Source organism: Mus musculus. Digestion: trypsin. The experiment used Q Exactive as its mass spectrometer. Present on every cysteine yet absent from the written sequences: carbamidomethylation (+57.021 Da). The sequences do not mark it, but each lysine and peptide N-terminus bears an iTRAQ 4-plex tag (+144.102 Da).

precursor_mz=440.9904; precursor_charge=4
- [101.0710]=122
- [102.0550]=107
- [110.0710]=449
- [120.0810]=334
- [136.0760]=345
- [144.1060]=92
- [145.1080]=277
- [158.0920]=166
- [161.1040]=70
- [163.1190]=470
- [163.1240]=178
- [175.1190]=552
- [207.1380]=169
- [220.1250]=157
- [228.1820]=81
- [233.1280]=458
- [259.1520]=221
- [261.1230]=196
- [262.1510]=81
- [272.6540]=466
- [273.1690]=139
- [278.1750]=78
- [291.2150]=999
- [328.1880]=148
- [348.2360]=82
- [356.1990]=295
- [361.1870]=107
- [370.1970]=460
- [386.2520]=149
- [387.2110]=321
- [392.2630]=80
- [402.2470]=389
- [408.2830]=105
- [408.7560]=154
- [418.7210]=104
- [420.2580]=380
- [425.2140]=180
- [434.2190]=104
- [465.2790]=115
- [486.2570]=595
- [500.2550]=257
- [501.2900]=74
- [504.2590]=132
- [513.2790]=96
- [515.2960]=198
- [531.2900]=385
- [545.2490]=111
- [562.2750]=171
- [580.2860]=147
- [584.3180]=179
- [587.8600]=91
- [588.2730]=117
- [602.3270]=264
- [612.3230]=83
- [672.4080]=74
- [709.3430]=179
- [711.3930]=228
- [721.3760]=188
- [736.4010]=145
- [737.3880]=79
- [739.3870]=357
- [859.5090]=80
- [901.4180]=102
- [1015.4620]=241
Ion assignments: 291.2150 is y1 | 420.2580 is y2 | 387.2110 is y8+++ | 273.1690 is b1 | 386.2520 is b2 | 515.2960 is b3 | 602.3270 is b4 | 739.3870 is b5 | 370.1970 is b5++ | 418.7210 is b6++ | 500.2550 is b7++ | 402.2470 is y2-H2O | 531.2900 is y3-NH3 | 584.3180 is b4-H2O | 721.3760 is b5-H2O | 711.3930 is a5 | 233.1280 is internal PY-CO | 261.1230 is internal PY | 101.0710 is imm Q | 102.0550 is imm E | 110.0710 is imm H | 136.0760 is imm Y | 145.1080 is tag ion
Likeliest peptide: QIESHPYLTQEK (99%)
Modifications: only the fixed ones
Calculated mass: 1759.9348 Da
Intensity explained: 50%
Backbone bonds with an ion: 9 of 11
Source protein: Aldo-keto reductase family 1 member B7 (Akr1b7, P21300)
Residues: 184-195
Species: Mus musculus
Neutral mass: 1759.932 Da
Peptide ends: one end was not made by the enzyme
Order not fixed by the main ion series: L8-Q10